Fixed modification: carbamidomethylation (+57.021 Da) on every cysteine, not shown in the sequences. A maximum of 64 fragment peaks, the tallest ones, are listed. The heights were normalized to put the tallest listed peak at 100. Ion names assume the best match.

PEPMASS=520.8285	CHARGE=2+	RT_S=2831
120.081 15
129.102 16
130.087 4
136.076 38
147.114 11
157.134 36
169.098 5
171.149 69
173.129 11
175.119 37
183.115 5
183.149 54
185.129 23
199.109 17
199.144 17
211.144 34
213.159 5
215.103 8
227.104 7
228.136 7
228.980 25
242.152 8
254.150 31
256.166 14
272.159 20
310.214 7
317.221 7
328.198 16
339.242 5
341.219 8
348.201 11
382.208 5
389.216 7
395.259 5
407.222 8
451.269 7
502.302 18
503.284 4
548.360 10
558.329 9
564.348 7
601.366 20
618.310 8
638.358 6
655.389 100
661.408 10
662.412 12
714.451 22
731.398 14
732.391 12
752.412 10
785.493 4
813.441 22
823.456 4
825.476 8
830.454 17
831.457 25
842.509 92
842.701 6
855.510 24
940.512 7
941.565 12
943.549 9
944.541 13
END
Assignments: {"y1 +R": 175.119, "y3 +VD": 389.216, "y4 +I": 502.302, "y5 +V": 601.366, "y6 +L": 714.451, "y7 +A": 785.493, "y8 +G": 842.509, "b2 +VV": 199.144, "b3 +G": 256.166, "y8-NH3": 825.476, "a2": 171.149, "internal-VGA": 228.136, "internal-GAL": 242.152, "internal-VGAL": 341.219}
Peptide matches:
1) VVGALVIVDR, firm
Modifications: none
Precursor mass error: +3.3 ppm
Explained intensity: 30%
Bond coverage: 7 of 9
Order taken from the database: V8-D9

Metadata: Digestion of the proteins employed trypsin. The mass spectrometer used was Orbitrap Exploris 480, with HCD as the fragmentation method.